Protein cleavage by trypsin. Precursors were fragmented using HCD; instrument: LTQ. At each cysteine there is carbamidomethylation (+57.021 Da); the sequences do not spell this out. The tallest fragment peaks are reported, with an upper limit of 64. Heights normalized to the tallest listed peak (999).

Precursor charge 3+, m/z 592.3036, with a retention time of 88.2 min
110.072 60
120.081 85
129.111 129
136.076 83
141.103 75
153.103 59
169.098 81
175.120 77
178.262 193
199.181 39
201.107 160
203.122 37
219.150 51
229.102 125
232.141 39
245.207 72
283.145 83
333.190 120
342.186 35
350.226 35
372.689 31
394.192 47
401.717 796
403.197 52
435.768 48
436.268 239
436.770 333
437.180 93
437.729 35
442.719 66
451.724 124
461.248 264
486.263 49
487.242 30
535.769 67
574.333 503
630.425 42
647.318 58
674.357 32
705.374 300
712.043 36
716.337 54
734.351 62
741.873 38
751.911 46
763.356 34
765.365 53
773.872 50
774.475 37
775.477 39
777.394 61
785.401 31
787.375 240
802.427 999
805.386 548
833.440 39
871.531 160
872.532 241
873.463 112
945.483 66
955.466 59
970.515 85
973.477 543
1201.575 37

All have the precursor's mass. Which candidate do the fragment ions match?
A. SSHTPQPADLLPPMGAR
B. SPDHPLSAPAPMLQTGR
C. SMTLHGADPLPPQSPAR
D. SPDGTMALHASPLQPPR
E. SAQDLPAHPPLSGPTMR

B, sequence SPDHPLSAPAPMLQTGR. Count the b and y ions that match: 2 for A, 20 for B, 2 for C, 1 for D and 1 for E.

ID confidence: near certain, 99%
What each peak is:
175.120,y1
232.141,y2
333.190,y3
461.248,y4
574.333,y5
705.374,y6
802.427,y7
401.717,y7^2
873.463,y8
970.515,y9
437.180,b4
647.318,b6
734.351,b7
805.386,b8
403.197,b8^2
451.724,b9^2
973.477,b10
487.242,b10^2
535.769,b11^2
1201.575,b12
785.401,y7-NH3
716.337,b7-H2O
787.375,b8-H2O
394.192,b8-H2O^2
442.719,b9-H2O^2
955.466,b10-H2O
777.394,a8
945.483,a10
141.103,int AP-CO
169.098,int AP
201.107,int PM-CO
229.102,int PM
342.186,int PML
110.072,immonium H